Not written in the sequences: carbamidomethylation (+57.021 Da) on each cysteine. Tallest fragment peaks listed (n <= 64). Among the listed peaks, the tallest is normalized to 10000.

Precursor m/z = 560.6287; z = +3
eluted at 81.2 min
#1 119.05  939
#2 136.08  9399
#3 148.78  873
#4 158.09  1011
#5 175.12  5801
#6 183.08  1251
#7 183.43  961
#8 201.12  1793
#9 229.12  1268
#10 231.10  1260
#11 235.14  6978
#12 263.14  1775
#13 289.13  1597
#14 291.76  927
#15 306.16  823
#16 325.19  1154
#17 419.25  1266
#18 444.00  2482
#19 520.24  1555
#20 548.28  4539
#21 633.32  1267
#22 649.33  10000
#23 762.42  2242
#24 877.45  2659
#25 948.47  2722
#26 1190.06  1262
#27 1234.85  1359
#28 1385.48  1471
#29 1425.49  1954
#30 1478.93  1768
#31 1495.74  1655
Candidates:
  YVEAGLVADLTELMR | 99%
Mods: none | Chemical formula: C74H122N18O24S | Calculated monoisotopic mass: 1678.8600 Da | Error: +2.5 ppm | Bond coverage: 11 of 14 | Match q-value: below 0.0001 | Source protein: ABC transporter, solute-binding protein (FUT82_11165, A0A0B7GQD9) | Protein positions: 123-137 | Residues the ladder does not order: Y1-V2, E3-G5
Ions assigned: imm Y at 136.08; y1-NH3 at 158.09; y1 at 175.12; VE-CO internal at 201.12; VE internal at 229.12; TE internal at 231.10; a2 at 235.14; b2 at 263.14; y2-NH3 at 289.13; y2 at 306.16; y3 at 419.25; b5 at 520.24; y4 at 548.28; b6 at 633.32; y5 at 649.33; y6 at 762.42; y7 at 877.45; y8 at 948.47

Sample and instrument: The sample: material: cell pellet. Proteolysis: trypsin. Spectrometer: Q Exactive.